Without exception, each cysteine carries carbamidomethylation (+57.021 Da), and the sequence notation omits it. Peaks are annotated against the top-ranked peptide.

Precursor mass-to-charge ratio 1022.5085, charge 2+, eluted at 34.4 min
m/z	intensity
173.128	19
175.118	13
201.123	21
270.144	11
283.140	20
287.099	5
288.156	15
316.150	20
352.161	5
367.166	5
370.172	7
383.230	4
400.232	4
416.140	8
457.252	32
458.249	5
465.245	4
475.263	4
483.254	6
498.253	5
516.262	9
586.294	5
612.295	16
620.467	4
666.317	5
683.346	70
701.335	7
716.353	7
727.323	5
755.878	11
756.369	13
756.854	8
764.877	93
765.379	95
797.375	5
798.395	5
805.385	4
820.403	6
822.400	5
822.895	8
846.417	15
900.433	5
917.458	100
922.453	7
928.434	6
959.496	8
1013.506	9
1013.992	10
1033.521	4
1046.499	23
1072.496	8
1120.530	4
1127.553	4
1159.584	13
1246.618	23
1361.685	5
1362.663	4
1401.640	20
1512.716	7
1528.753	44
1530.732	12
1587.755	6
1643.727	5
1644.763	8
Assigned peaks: 175.118 is y1 +R; 400.232 is y3 +PQ; 457.252 is y4 +G; 586.294 is y5 +E; 683.346 is y6 +P; 820.403 is y7 +H; 917.458 is y8 +P; 1046.499 is y9 +E; 1159.584 is y10 +L; 1246.618 is y11 +S; 716.353 is y13 2+ +GQ; 1528.753 is y14 +P; 764.877 is y14 2+; 822.400 is y15 2+ +D; 922.453 is y17 2+ +SL; 201.123 is b2 +SL; 288.156 is b3 +S; 516.262 is b5 +LD; 798.395 is b8 +PGQ; 1127.553 is b11 +SLE; 1361.685 is b13 +PH; 1587.755 is b15 +PE; 1644.763 is b16 +G; 822.895 is b16 2+; 666.317 is y6-NH3; 900.433 is y8-NH3; 755.878 is y14-H2O 2+; 756.369 is y14-NH3 2+; 270.144 is b3-H2O; 383.230 is b4-H2O; 498.253 is b5-H2O; 173.128 is a2; 1013.506 is p-H2O 2+; 1013.992 is p-NH3 2+; 283.140 is int(PGQ); 316.150 is int(SLD); 370.172 is int(PGQS); 483.254 is int(PGQSL); 612.295 is int(PGQSLE); 765.379 is y14 2+ iso1
Peptide: SLSLDPGQSLEPHPEGPQR
Conf.: 99%
Molecular formula: C87H138N26O31 | Calculated monoisotopic mass: 2043.0021 Da | Cleavages seen: 15 of 18 | Precursor neutral mass: 2043.002 Da | Order not shown by the fragments: S1-L2, G7-Q8, P17-Q18

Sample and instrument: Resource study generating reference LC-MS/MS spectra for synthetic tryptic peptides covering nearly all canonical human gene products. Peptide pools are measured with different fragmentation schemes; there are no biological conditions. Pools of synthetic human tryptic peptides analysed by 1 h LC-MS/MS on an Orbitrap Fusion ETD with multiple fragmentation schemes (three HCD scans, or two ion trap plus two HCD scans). Sample details: run type: standard. Peptide fragmentation: HCD. The sample consists of synthetic peptides.